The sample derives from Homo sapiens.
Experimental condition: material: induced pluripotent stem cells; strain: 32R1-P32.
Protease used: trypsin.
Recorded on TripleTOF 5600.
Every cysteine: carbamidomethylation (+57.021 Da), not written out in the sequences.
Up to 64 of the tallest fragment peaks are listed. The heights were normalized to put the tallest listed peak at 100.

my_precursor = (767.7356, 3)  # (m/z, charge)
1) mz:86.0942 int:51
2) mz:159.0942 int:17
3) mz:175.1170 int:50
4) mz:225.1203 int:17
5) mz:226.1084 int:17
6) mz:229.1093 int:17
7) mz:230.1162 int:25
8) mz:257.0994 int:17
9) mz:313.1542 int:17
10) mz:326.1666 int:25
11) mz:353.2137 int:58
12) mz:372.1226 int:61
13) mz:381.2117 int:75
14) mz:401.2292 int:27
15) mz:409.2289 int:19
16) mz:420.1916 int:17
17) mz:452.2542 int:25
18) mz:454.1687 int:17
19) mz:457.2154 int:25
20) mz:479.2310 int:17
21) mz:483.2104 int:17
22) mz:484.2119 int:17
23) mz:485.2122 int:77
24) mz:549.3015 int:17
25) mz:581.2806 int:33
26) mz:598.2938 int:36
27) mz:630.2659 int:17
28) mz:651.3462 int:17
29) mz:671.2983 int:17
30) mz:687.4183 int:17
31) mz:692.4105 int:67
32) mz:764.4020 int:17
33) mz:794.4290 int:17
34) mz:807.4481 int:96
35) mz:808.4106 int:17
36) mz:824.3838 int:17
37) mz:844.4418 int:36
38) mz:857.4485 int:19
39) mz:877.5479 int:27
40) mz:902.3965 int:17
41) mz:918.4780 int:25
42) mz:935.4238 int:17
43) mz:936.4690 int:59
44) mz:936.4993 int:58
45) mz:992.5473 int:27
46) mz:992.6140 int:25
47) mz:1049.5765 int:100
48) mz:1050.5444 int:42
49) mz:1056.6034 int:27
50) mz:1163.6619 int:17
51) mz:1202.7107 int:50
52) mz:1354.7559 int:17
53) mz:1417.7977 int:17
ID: [Gln->pyro-Glu]-QLGVAESESSGAPIDLLYELVK
Probability: 90%
PTMs: cyclisation to pyroglutamate on the N-terminus | Monoisotopic mass: 2300.1788 Da | Bond coverage: 7 of 21 | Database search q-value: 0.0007 | Taxon: Homo sapiens | Residues the ladder does not order: Q1-L2, G3-V4, E6-S9, S10-A12, P13-I14, L16-K22
Assignments:
imm. L/I	86.0942
b2	225.1203
b4	381.2117
b5	452.2542
y7	877.5479
y8	992.5473
y10	1202.7107
y13	1417.7977